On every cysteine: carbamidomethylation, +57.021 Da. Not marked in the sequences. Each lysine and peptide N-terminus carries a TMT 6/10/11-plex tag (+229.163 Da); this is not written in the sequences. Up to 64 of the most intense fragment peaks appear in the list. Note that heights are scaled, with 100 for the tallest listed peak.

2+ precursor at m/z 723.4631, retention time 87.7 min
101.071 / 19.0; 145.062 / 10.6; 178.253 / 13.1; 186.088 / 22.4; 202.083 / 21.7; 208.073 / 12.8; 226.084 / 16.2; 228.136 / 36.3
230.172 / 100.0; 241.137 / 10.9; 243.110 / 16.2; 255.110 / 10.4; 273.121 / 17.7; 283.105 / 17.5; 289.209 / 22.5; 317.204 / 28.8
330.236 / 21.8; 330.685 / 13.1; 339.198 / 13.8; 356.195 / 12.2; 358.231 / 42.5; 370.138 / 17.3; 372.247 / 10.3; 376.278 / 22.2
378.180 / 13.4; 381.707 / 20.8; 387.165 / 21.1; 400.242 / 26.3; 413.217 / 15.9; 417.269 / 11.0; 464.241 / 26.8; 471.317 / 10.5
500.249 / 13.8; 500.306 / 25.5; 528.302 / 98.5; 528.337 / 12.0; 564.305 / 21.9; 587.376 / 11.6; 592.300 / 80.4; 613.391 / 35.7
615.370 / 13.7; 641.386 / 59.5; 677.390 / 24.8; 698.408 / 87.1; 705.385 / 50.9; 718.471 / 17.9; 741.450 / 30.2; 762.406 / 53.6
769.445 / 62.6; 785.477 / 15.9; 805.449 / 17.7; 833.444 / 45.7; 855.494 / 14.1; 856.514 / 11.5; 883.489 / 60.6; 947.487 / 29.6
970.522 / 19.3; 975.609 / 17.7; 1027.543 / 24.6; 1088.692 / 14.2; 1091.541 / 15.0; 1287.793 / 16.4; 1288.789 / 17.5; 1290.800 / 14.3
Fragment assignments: 376.278 y1 +K, 718.471 y5, 975.609 y8 +GSL, 1088.692 y9 +L, 358.231 b1 +Q, 471.317 b2 +L, 528.337 b3 +G, 615.370 b4 +S, 785.477 b6 +LG, 856.514 b7 +A, 330.236 a1, 587.376 a4, 101.071 imm Q, 230.172 tag ion
ID: QLGSLGATLK, high, 90%
Modified residues: only the fixed ones; Molecular formula: C59[13C]8H118N14[15N]2O18; Precursor mass error: +6.7 ppm; Intensity explained: 19%; Bonds covered: 8 of 9; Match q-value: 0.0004; Source protein: Phosphodiester glycosidase domain-containing protein (Dhaf_4308, B8FUP3); Protein positions: 283-292; Neutral mass: 1444.912 Da

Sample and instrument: The sample under study is from Desulfitobacterium hafniense DCB-2. Proteolysis: trypsin. Spectra from Orbitrap Fusion Lumos, fragmentation method HCD.